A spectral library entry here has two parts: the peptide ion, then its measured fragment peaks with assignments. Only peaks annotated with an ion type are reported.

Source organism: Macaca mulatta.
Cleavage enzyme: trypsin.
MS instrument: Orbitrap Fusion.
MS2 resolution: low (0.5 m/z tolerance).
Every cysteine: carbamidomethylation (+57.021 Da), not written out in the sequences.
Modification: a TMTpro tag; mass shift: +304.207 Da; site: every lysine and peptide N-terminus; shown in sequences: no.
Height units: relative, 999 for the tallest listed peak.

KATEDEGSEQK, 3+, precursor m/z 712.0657
    451.4 (191) "y1"
    519.8 (153) "b4 2+"
    562.3 (65) "y2-NH3"
    577.4 (999) "b5 2+"
    579.4 (202) "y2"
    641.9 (333) "b6 2+"
    670.4 (158) "b7 2+"
    706.3 (263) "precursor-H2O 3+"
    778.8 (162) "b9 2+"
    791.6 (65) "b2-NH3"
    795.6 (65) "y4"
    842.4 (219) "b10 2+"
    852.5 (151) "y5"
    853.4 (63) "y5 isotope"
    963.6 (75) "y6-H2O"
    964.6 (83) "y6-NH3"
    981.5 (456) "y6"
    1096.5 (104) "y7"
    1153.7 (120) "b5"
    1397.6 (68) "y10"
P(correct): 99%

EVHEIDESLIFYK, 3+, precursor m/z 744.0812
    451.3 (430) "y1"
    452.2 (65) "y1 isotope"
    578.8 (46) "b7 2+"
    613.3 (107) "b8-H2O 2+"
    614.3 (764) "y2"
    615.3 (245) "y2 isotope"
    622.2 (175) "b8 2+"
    669.8 (815) "b9-H2O 2+"
    670.3 (509) "b3"
    678.8 (429) "b9 2+"
    735.3 (751) "b10 2+"
    761.4 (999) "y3"
    762.4 (340) "y3 isotope"
    808.9 (864) "b11 2+"
    874.5 (377) "y4"
    875.4 (155) "y4 isotope"
    890.4 (431) "b12 2+"
    987.6 (43) "y5"
P(correct): 99%

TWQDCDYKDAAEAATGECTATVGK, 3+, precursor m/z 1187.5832
    508.4 (951) "y2"
    607.4 (264) "y3"
    708.4 (473) "y4"
    779.4 (237) "y5"
    835.5 (564) "b4 or y14 2+"
    880.5 (301) "y6"
    910.9 (836) "b9 2+"
    981.9 (359) "b11 2+"
    1040.6 (489) "y7"
    1046.5 (461) "b12 2+"
    1082.0 (579) "b13 2+"
    1110.4 (769) "b6"
    1111.5 (340) "b6 isotope"
    1118.0 (485) "b14 2+"
    1159.0 (290) "b15-H2O 2+"
    1168.0 (454) "b15 2+"
    1226.1 (384) "y18 2+"
    1226.6 (999) "y9"
    1227.7 (346) "y9 isotope"
    1261.1 (295) "b17 2+"
    1327.7 (480) "y10"
    1328.6 (275) "y10 isotope"
    1363.6 (410) "y20 2+"
    1391.9 (321) "b19 2+"
    1398.7 (485) "y11"
    1399.7 (250) "y11 isotope"
    1427.6 (391) "b20 2+"
    1469.7 (437) "y12"
    1470.8 (373) "y12 isotope"
    1477.6 (238) "b21 2+"
    1527.2 (476) "b22 2+"
    1740.9 (582) "y15"
    1741.8 (237) "y15 isotope"
P(correct): 99%

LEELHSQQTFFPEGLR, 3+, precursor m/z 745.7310
    464.2 (327) "b5 2+"
    507.3 (292) "b6 2+"
    547.3 (153) "b2"
    571.3 (865) "y5"
    572.3 (305) "y5 isotope"
    635.3 (452) "b8 2+"
    676.3 (999) "b3"
    718.4 (555) "y6"
    719.3 (206) "y6 isotope"
    723.8 (202) "y12 2+"
    740.0 (447) "precursor-H2O 3+"
    771.4 (148) "b4-H2O or y13-H2O 2+"
    780.3 (579) "y13 2+"
    789.4 (643) "b4"
    790.4 (362) "b4 isotope"
    833.0 (342) "b11 2+"
    865.5 (329) "y7"
    926.5 (193) "b5"
    946.0 (147) "b13 2+"
    966.4 (482) "y8"
    967.4 (327) "y8 isotope"
    1094.5 (408) "y9"
    1095.5 (299) "y9 isotope"
    1222.6 (200) "y10"
    1309.6 (374) "y11"
    1310.6 (310) "y11 isotope"
P(correct): 99%

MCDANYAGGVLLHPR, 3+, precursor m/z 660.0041
    272.1 (111) "y2"
    409.3 (333) "y3"
    410.2 (85) "y3 isotope"
    424.8 (72) "y8 2+"
    436.3 (108) "b1"
    460.3 (73) "y9 2+"
    522.3 (440) "y4"
    523.3 (110) "y4 isotope"
    530.2 (856) "b6 2+"
    541.8 (86) "y10 2+"
    565.8 (274) "b7 2+"
    594.2 (144) "b8 2+"
    622.8 (359) "b9 2+"
    634.4 (111) "y12 2+"
    635.4 (569) "y5"
    636.4 (230) "y5 isotope"
    672.3 (239) "b10 2+"
    711.3 (284) "b3"
    712.3 (96) "b3 isotope"
    728.8 (220) "b11 2+"
    734.4 (101) "y6"
    735.5 (58) "y6 isotope"
    782.4 (144) "b4"
    783.4 (58) "b4 isotope"
    791.5 (154) "y7"
    848.6 (999) "y8"
    849.5 (469) "y8 isotope"
    854.4 (444) "b13 2+"
    896.4 (734) "b5"
    897.4 (293) "b5 isotope"
    919.6 (500) "y9"
    920.5 (283) "y9 isotope"
    1059.4 (130) "b6"
    1060.4 (62) "b6 isotope"
    1082.7 (58) "y10"
    1130.6 (78) "b7"
P(correct): 99%